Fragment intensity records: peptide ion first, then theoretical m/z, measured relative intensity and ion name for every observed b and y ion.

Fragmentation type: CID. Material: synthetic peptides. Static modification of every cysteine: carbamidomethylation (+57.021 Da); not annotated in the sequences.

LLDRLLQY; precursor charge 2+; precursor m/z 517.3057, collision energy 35
182.081 | 0.39 <y1>
227.175 | 0.12 <b2>
310.140 | 0.29 <y2>
342.202 | 0.03 <b3>
362.739 | 0.04 <b6^2>
404.222 | 0.06 <y6^2>
423.224 | 0.11 <y3>
426.769 | 1.00 <b7^2>
460.764 | 0.02 <y7^2>
498.303 | 0.09 <b4>
536.308 | 0.02 <y4>
611.388 | 0.19 <b5>
692.409 | 0.04 <y5>
724.472 | 0.92 <b6>
807.436 | 0.34 <y6>
852.530 | 0.80 <b7>
920.520 | 0.02 <y7>

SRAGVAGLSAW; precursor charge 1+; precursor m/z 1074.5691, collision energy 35
315.178 | 0.02 <b3>
363.166 | 0.02 <y3>
372.199 | 0.08 <b4>
471.267 | 0.06 <b5>
476.250 | 0.03 <y4>
533.272 | 0.05 <y5>
542.305 | 0.17 <b6>
599.326 | 0.18 <b7>
604.309 | 0.07 <y6>
703.377 | 0.02 <y7>
712.410 | 0.17 <b8>
760.399 | 0.02 <y8>
799.442 | 0.46 <b9>
831.436 | 0.08 <y9>
870.479 | 1.00 <b10>
987.537 | 0.12 <y10>

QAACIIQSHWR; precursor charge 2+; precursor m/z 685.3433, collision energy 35
361.198 | 0.30 <y2>
413.720 | 0.20 <y6^2>
498.257 | 0.20 <y3>
550.277 | 0.20 <y8^2>
585.289 | 1.00 <y4>
585.795 | 0.30 <y9^2>
621.314 | 0.40 <y10^2>
657.339 | 0.20 <b6>
713.348 | 0.70 <y5>
826.432 | 0.70 <y6>
939.516 | 0.30 <y7>
1009.488 | 0.20 <b9>
1099.547 | 0.30 <y8>
1170.584 | 0.20 <y9>

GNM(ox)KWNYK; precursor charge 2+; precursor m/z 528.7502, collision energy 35
172.072 | 0.10 <b2>
310.176 | 0.21 <y2>
319.107 | 0.10 <b3>
369.700 | 0.03 <y5^2>
374.166 | 0.03 <b6^2>
424.219 | 0.34 <y3>
443.218 | 0.59 <y6^2>
447.202 | 0.14 <b4>
455.697 | 1.00 <b7^2>
500.239 | 0.90 <y7^2>
610.298 | 0.55 <y4>
633.281 | 0.17 <b5>
738.393 | 0.31 <y5>
747.324 | 0.21 <b6>
885.429 | 0.24 <y6>
910.388 | 0.55 <b7>

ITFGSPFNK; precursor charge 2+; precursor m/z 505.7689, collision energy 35
215.139 | 0.33 <b2>
261.156 | 0.03 <y2>
398.703 | 0.24 <y7^2>
419.229 | 0.03 <b4>
449.227 | 0.07 <y8^2>
592.309 | 0.08 <y5>
649.330 | 0.27 <y6>
750.382 | 0.01 <b7>
796.399 | 1.00 <y7>
864.425 | 0.02 <b8>
897.446 | 0.10 <y8>

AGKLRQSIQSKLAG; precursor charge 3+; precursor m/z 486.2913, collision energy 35
147.076 | 0.03 <y2>
185.626 | 0.05 <b4^2>
257.161 | 0.03 <b3>
260.160 | 0.05 <y3>
263.677 | 0.03 <b5^2>
302.177 | 0.02 <y6^2>
327.706 | 0.09 <b6^2>
358.719 | 0.04 <y7^2>
370.245 | 0.09 <b4>
371.222 | 0.12 <b7^2>
388.255 | 0.07 <y4>
402.235 | 0.02 <y8^2>
427.764 | 0.35 <b8^2>
466.264 | 0.13 <y9^2>
475.287 | 0.21 <y5>
491.793 | 0.05 <b9^2>
526.346 | 0.06 <b5>
535.309 | 0.11 <b10^2>
544.315 | 0.39 <y10^2>
599.357 | 0.52 <b11^2>
600.857 | 1.00 <y11^2>
603.346 | 0.34 <y6>
654.405 | 0.08 <b6>
655.899 | 0.37 <b12^2>
664.904 | 0.20 <y12^2>
691.417 | 0.08 <b13^2>
693.415 | 0.18 <y13^2>
716.430 | 0.06 <y7>
741.437 | 0.05 <b7>
803.462 | 0.04 <y8>
854.521 | 0.06 <b8>
982.579 | 0.03 <b9>

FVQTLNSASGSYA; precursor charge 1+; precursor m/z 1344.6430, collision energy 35
589.334 | 0.07 <b5>
642.273 | 0.04 <y7>
703.377 | 0.12 <b6>
756.316 | 0.24 <y8>
790.409 | 0.12 <b7>
861.446 | 0.26 <b8>
869.400 | 0.08 <y9>
948.479 | 0.23 <b9>
970.448 | 0.27 <y10>
1005.500 | 0.12 <b10>
1092.532 | 0.58 <b11>
1098.506 | 0.23 <y11>
1255.595 | 1.00 <b12>